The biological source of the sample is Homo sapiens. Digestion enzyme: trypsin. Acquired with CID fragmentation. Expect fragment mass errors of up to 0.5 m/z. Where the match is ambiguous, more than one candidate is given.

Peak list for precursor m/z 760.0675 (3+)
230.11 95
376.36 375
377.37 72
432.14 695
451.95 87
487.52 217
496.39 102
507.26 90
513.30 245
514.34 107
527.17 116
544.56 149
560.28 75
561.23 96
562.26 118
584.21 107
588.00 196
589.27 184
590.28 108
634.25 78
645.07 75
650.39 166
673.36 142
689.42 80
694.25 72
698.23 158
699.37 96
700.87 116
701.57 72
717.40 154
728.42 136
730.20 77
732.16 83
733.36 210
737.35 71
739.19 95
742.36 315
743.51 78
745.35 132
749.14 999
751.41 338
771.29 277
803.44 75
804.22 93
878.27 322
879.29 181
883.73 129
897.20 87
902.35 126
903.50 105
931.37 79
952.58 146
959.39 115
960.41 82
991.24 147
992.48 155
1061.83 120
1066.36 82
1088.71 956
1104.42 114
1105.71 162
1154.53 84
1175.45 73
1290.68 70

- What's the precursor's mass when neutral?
  2277.181 Da = 3 × (m/z − 1.00728).

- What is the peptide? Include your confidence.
  (+229.16)-AADFEDLLSGQGFNAHK(+229.16), very high, 99%

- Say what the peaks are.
  376.36 is y1 | 513.30 is y2 | 584.21 is y3 | 698.23 is y4 | 902.35 is y6 | 451.95 is y6^2 | 544.56 is y8^2 | 588.00 is y9^2 | 700.87 is y11^2 | 634.25 is b4 | 878.27 is b6 | 991.24 is b7 | 1104.42 is b8 | 717.40 is b12^2 | 883.73 is b15^2 | 745.35 is b5-18 | 377.37 is y1 13C | 514.34 is y2 13C | 879.29 is b6 13C

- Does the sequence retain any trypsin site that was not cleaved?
  There are none.